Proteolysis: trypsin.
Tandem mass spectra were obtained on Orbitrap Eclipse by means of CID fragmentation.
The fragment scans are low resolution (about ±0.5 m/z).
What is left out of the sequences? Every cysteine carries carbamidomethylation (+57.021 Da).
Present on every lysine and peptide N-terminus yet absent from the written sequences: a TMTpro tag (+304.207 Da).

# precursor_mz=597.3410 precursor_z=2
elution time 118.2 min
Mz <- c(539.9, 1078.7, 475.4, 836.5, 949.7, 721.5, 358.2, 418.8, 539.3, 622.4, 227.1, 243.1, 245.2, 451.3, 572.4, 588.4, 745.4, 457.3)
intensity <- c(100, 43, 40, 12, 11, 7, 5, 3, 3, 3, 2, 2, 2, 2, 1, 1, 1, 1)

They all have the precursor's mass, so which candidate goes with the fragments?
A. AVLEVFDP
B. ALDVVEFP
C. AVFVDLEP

Selected: C, AVFVDLEP.

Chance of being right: 99%
Annotation:
* 1078.7 = b7
* 475.4 = b2
* 836.5 = b5
* 949.7 = b6
* 721.5 = b4
* 358.2 = y3
* 622.4 = b3
* 227.1 = y2-H2O
* 245.2 = y2
* 457.3 = b2-H2O